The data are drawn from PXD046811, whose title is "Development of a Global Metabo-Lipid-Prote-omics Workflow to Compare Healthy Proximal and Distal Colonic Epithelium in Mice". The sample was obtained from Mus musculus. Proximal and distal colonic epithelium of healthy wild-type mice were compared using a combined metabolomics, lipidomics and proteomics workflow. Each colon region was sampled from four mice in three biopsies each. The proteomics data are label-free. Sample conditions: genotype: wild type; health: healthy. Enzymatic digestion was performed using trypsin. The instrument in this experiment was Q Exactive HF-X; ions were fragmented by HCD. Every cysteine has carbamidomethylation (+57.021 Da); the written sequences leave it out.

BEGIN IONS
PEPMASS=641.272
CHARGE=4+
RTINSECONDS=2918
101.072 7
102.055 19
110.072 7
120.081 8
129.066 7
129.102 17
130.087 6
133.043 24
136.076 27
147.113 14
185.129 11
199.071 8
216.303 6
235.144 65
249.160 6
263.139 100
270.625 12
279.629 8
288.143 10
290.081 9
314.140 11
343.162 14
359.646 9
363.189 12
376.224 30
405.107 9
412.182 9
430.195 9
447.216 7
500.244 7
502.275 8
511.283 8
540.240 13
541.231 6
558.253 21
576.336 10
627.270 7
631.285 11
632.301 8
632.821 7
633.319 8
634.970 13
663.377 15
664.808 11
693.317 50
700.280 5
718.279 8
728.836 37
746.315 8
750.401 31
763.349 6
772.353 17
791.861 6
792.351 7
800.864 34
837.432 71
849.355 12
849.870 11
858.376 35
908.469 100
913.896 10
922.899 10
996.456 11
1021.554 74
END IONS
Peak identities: y1 = 147.11 | y3 = 363.19 | y4 = 500.24 | y5 = 631.29 | y6 = 746.32 | y8 = 996.46 | y11^2 = 664.81 | y12^2 = 693.32 | y13^2 = 728.84 | y14^2 = 772.35 | y15^2 = 800.86 | y16^2 = 858.38 | y17^2 = 922.90 | b4 = 343.16 | b5 = 430.20 | b6 = 558.25 | b7 = 718.28 | y1-H2O = 129.10 | y1-NH3 = 130.09 | y14-H2O^2 = 763.35 | y15-H2O^2 = 791.86 | y15-NH3^2 = 792.35 | y16-NH3^2 = 849.87 | y17-H2O^2 = 913.90 | b5-H2O = 412.18 | b6-H2O = 540.24 | b6-NH3 = 541.23 | CED internal = 405.11 | imm(Q) = 101.07 | imm(E) = 102.06 | imm(H) = 110.07 | imm(F) = 120.08 | imm(C(cam)) = 133.04
Possible sequences: {"PSGTSQCEDGSAGGFQHLDMHSEK": "99%"}
Modifications: only the fixed ones; Monoisotopic mass: 2561.0547 Da; Explained intensity: 40%; Bonds covered: 16 of 23; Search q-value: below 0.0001; Protein: Cystathionine beta-synthase (Cbs, Q91WT9); Organism: Mus musculus; Order taken from the database: P1-T4, G14-Q16, H17-L18, S22-E23